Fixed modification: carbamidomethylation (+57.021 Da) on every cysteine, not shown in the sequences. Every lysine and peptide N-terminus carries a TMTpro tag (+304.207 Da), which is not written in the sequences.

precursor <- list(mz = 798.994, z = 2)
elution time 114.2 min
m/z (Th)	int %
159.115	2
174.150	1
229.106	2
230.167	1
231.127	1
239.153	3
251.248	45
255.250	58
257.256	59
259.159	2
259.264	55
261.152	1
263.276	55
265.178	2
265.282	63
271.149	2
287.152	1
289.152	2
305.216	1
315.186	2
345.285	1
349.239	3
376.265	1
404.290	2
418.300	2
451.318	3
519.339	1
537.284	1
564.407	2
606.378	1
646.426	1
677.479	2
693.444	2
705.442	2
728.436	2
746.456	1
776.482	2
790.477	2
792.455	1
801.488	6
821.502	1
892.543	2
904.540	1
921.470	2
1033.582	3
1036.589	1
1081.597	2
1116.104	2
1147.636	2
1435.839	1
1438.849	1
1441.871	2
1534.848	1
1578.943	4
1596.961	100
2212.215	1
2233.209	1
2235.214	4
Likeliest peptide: LTSVAQELK
Probability correct: 0.90
Lower-ranked matches: nothing close
Formula: C59[13C]14H127N13[15N]4O21
Calculated monoisotopic mass: 1595.9744 Da
Intensity explained: 5%
Backbone bonds with an ion: 8 of 8
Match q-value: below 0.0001
Neutral mass: 1595.973 Da
Fragment assignments:
whole tag	305.216
b1	418.300
y1	451.318
b2	519.339
y2	564.407
b3	606.378
y3	693.444
b4	705.442
b5	776.482
parent-NH3^2	790.477
y4	821.502
y5	892.543
b6	904.540
b7	1033.582

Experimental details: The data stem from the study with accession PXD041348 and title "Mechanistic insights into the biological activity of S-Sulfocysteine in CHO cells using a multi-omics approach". Sample species: Cricetulus griseus. Sample details: run type: fraction series; strain: CHO-K1 GS; material: cells; extract: tryptic peptides, high pH reversed-phase fraction; fraction: fraction 3. Peptides were generated by digestion with trypsin. Source instrument: timsTOF Pro.